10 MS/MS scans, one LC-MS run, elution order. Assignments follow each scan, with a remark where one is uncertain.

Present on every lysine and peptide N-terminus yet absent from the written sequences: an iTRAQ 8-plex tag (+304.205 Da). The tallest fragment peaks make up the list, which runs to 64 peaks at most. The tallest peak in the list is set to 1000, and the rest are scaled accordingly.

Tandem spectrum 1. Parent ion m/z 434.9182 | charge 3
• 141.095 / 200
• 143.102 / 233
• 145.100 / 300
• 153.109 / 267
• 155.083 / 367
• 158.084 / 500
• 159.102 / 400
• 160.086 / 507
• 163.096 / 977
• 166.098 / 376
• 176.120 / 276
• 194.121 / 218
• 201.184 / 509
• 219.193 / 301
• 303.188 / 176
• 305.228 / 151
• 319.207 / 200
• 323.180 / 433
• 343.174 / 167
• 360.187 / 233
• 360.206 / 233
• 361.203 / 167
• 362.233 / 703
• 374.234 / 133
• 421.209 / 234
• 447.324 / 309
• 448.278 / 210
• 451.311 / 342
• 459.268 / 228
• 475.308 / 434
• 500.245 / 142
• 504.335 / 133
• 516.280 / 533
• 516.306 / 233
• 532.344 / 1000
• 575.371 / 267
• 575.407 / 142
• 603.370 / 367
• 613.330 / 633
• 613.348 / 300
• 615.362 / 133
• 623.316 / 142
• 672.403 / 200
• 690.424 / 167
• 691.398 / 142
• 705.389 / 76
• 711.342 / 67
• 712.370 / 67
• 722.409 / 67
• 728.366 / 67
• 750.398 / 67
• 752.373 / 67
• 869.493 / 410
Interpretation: GLGASPGVGAGR
Confidence: very likely, 90%
Alternatives: none found
Assignments:
532.344	b3
362.233	b1
516.280	y6
603.370	b4
447.324	a2
613.348	y7
360.206	y4
459.268	y5
672.403	b5-H2O
343.174	y4-NH3

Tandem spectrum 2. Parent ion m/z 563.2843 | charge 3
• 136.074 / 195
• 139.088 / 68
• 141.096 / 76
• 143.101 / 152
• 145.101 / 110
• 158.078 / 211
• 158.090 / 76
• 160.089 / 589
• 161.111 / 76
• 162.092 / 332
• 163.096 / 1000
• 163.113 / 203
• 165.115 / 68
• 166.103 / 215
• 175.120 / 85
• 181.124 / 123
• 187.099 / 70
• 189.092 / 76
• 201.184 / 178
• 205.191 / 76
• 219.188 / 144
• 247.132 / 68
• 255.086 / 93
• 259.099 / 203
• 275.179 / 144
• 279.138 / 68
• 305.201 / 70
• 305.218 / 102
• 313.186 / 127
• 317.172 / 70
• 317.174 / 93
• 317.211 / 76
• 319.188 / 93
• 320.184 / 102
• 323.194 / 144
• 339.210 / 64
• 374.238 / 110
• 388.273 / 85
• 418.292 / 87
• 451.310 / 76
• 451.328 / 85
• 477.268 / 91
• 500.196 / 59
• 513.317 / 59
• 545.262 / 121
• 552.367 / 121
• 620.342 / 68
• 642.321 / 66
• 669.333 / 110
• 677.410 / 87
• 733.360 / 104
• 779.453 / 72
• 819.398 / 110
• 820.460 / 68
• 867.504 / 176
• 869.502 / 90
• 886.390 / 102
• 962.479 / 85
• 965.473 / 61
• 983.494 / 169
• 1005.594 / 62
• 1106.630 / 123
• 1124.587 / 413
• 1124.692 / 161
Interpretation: not identified

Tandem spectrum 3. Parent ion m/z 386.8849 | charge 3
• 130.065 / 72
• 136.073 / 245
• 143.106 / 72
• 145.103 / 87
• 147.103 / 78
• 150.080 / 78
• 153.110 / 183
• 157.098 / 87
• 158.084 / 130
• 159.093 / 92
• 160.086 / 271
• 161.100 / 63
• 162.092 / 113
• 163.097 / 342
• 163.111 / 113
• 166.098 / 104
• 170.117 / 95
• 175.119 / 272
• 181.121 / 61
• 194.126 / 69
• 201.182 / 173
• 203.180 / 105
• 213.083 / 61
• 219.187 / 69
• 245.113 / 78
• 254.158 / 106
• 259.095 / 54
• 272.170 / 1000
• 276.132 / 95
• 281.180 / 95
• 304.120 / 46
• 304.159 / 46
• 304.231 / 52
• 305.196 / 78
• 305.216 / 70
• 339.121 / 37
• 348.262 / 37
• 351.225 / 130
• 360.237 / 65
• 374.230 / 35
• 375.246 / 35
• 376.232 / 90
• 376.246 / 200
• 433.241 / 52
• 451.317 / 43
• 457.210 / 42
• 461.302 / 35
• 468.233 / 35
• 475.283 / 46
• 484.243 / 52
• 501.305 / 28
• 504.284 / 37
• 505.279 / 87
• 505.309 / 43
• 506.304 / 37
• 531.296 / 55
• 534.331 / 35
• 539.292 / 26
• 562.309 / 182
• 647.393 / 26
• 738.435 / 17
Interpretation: AEGLPDPR
Confidence: likely, 65%
Alternatives: none found
Assignments:
272.170	y2
175.119	y1
376.246	b1
562.309	b3
254.158	y2-H2O
505.279	b2
484.243	y4

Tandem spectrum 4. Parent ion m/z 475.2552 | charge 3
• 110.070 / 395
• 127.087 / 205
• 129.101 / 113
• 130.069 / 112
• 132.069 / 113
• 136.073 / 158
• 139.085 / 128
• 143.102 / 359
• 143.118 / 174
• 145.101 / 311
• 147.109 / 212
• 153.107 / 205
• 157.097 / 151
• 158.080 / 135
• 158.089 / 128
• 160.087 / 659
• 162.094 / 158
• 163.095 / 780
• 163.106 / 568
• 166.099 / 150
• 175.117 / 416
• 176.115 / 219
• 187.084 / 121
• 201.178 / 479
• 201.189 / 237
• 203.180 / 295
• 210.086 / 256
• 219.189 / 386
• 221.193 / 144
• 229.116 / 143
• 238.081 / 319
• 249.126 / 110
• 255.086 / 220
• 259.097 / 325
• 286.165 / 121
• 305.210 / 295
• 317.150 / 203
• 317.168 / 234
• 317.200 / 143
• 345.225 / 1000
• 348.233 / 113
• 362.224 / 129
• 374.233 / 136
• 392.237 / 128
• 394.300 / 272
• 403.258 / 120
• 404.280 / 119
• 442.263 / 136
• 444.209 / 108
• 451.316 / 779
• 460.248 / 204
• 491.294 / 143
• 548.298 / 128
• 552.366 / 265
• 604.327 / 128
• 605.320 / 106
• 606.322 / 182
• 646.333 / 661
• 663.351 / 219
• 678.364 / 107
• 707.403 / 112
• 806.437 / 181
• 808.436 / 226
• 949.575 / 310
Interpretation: none found

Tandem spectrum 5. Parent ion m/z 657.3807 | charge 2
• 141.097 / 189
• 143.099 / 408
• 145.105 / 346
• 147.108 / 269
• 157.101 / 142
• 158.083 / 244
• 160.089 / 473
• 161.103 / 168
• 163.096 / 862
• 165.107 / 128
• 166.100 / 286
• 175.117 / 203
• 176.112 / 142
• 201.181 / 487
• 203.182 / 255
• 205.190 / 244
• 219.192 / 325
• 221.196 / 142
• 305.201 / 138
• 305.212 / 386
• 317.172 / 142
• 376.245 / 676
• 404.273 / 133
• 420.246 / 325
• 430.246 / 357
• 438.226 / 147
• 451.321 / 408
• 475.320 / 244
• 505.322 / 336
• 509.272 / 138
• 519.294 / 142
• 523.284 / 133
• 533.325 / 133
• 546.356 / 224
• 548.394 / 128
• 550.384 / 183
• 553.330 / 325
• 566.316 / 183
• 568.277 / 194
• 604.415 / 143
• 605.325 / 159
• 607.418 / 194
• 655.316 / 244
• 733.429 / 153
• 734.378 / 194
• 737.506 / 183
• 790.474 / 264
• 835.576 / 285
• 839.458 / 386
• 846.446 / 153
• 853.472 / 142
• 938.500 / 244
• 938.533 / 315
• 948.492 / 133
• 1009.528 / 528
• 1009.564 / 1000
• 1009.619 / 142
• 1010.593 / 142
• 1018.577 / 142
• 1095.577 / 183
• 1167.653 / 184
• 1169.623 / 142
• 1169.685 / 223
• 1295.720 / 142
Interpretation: unknown

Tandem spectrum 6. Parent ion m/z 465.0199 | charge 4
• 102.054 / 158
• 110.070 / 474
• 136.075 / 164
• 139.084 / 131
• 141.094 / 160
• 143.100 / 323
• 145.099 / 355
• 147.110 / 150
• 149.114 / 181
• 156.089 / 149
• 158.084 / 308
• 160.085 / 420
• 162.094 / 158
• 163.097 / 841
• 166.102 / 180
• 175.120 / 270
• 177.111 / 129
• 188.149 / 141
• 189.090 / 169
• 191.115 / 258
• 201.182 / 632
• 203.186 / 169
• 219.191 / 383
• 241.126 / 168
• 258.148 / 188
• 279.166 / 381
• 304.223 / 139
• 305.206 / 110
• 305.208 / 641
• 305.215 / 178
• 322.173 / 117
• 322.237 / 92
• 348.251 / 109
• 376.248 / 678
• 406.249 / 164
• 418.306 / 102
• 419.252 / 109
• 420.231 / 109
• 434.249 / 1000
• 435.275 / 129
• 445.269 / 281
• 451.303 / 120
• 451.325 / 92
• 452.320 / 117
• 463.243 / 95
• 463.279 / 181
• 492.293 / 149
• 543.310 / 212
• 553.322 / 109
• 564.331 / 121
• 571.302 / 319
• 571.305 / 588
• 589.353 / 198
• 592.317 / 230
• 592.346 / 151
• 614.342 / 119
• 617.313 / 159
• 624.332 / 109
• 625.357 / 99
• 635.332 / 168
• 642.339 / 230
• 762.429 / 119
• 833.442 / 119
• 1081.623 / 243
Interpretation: ASEAITRPFEK
Confidence: toss-up, 50%
Alternatives: none found
Assignments:
376.248	b1
305.208	intact tag
445.269	b2-H2O
1081.623	y6
592.317	b3
463.279	b2
102.054	imm E
564.331	a3
348.251	a1

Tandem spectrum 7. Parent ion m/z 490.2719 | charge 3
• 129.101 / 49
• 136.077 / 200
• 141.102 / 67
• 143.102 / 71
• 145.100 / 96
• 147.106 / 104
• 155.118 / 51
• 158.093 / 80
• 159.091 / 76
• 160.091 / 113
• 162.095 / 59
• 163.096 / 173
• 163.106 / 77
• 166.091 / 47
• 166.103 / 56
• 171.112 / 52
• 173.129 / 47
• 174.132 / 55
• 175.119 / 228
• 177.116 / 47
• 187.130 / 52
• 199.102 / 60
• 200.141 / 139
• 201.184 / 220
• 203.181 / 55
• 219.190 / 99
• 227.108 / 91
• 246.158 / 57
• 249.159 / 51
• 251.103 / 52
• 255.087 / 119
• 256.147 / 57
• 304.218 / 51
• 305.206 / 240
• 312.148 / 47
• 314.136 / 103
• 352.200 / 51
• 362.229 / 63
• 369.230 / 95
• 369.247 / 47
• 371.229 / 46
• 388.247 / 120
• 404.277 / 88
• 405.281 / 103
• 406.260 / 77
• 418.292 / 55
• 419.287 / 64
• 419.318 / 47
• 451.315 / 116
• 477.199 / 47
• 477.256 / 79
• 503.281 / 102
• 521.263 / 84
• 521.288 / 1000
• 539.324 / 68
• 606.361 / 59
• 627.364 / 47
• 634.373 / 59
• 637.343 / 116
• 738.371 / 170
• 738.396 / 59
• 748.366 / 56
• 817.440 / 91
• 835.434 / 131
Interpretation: TDIPTDYIAR
Confidence: toss-up, 60%
Alternatives: none found
Assignments:
521.288	b2
175.119	y1
136.077	imm Y
738.371	y6
835.434	y7
314.136	internal PTD
503.281	b2-H2O
158.093	y1-NH3
406.260	b1
634.373	b3
246.158	y2
477.199	internal PTDY

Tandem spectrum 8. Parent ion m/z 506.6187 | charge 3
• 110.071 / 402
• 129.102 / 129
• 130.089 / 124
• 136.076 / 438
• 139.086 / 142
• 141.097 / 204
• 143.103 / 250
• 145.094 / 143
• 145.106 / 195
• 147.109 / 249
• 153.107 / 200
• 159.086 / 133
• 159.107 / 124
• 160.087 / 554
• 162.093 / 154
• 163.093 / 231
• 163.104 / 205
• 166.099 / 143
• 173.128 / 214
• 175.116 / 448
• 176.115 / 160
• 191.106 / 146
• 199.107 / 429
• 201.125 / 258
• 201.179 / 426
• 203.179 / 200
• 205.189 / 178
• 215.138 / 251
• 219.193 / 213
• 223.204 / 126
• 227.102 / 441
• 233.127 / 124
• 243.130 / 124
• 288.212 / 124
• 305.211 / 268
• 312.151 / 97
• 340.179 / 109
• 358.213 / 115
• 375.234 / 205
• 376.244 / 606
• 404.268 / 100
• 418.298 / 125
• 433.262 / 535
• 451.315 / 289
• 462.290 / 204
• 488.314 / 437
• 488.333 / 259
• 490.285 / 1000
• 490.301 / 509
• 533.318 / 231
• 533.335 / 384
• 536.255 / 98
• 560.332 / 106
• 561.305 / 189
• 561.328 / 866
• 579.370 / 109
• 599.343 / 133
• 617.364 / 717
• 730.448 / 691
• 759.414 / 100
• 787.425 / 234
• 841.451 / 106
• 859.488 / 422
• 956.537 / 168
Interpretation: unidentified

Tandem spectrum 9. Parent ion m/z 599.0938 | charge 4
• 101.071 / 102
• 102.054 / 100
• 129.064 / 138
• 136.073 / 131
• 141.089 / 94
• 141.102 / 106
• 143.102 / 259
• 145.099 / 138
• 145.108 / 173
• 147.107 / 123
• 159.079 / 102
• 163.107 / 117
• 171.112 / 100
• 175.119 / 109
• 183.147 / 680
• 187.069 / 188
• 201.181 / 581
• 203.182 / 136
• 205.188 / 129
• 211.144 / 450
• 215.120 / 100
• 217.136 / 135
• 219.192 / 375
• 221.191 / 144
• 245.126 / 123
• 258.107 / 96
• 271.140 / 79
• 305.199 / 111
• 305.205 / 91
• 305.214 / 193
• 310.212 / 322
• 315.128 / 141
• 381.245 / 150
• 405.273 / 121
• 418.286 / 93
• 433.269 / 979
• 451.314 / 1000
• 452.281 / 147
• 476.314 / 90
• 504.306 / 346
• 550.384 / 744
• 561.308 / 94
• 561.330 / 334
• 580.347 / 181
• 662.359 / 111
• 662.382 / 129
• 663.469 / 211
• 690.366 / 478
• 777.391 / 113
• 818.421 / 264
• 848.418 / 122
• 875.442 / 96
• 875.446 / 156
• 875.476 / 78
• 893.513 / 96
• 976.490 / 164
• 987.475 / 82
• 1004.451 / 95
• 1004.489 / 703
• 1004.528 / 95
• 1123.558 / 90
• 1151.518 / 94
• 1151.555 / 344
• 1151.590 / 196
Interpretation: unassigned

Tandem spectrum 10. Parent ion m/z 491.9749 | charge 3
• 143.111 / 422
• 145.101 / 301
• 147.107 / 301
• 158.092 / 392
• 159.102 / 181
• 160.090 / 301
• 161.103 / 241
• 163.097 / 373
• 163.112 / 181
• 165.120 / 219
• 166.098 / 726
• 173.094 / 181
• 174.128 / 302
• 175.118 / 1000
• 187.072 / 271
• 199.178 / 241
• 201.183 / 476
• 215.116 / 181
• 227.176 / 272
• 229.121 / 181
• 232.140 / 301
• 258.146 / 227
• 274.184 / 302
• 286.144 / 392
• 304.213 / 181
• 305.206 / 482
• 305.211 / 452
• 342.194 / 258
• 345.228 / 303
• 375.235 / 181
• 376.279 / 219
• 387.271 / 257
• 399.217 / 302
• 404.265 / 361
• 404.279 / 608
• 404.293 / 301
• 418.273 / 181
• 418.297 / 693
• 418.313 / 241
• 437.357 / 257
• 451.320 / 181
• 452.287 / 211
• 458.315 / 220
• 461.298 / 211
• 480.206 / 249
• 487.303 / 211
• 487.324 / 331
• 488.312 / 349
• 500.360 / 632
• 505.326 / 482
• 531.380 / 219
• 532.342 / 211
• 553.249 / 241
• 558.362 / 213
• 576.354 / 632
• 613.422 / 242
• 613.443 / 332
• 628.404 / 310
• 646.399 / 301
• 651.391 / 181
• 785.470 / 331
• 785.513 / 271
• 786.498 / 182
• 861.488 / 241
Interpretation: VTAIGDIILVR
Confidence: likely, 80%
Alternatives: none found
Assignments:
175.118	y1
500.360	y4
404.279	b1
505.326	b2
305.211	intact tag
158.092	y1-NH3
613.443	y5
487.324	b2-H2O
274.184	y2
387.271	y3
861.488	b6
376.279	a1
558.362	b3-H2O

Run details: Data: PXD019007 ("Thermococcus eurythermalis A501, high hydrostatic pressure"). The sample was sourced from Thermococcus eurythermalis. Cells lysed in urea/thiourea/CHAPS, reduced, alkylated, acetone precipitated, trypsin digested, 8-plex iTRAQ labelled, pooled, SCX fractionated into 20 fractions; nano-LC C18 35 min gradient, TripleTOF 5600 IDA. Cleaved with trypsin. Acquired on TripleTOF 5600.